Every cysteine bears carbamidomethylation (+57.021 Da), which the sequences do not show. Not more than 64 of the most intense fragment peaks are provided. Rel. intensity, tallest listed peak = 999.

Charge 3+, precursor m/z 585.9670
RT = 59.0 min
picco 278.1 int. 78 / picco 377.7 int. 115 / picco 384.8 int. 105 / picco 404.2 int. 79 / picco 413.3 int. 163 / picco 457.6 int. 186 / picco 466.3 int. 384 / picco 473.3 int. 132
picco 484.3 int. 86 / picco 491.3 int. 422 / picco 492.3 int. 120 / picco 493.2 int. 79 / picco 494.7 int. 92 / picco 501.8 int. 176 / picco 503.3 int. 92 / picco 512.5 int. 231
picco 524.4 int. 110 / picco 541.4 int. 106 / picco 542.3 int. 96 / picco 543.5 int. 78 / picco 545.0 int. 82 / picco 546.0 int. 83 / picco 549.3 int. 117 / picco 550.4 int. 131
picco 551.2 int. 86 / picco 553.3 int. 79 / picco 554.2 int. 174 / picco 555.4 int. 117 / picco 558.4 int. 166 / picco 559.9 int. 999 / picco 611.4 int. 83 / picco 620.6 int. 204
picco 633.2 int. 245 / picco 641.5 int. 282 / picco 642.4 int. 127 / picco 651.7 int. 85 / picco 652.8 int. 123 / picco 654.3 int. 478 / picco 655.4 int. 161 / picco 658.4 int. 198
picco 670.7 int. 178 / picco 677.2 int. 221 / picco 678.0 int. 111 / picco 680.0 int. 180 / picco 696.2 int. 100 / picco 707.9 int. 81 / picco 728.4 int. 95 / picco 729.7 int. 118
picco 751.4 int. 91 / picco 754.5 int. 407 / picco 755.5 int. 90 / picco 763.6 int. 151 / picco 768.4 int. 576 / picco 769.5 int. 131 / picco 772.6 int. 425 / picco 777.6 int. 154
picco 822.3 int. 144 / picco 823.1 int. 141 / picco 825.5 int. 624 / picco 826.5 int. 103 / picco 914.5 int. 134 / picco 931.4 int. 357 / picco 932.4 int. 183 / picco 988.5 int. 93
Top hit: VLADIELAYNYSQEK (99%)
PTMs: none; Elemental formula: C79H122N18O27; Bonds covered: 8 of 14; Measured neutral mass: 1754.879 Da; Residues whose order the peaks leave open: V1-L2, A3-E6, Q13-K15
Explained peaks: 404.2 y3, 491.3 y4, 654.3 y5, 768.4 y6, 384.8 y6++, 931.4 y7, 466.3 y7++, 501.8 y8++, 558.4 y9++, 772.6 y13++, 641.5 b6, 754.5 b7, 377.7 b7++, 825.5 b8, 413.3 b8++, 988.5 b9, 494.7 b9++, 473.3 y4-H2O, 484.3 a5, 492.3 y4 isotope, 642.4 b6 isotope, 655.4 y5 isotope, 755.5 b7 isotope, 769.5 y6 isotope, 826.5 b8 isotope, 932.4 y7 isotope

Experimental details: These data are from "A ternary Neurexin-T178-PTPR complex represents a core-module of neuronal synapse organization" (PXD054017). Species in the dataset: Mus musculus and Rattus norvegicus. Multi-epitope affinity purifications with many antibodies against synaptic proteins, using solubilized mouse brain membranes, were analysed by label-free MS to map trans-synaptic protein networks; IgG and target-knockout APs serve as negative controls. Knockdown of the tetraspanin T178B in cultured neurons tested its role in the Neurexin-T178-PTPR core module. The sample: material: brain membrane fraction; treatment: affinity purification with anti-CAC1E; method: Orbitrap Elite, CID top10. Protease used: trypsin. Fragmentation was carried out by CID. Expect fragment mass errors of up to 0.5 m/z.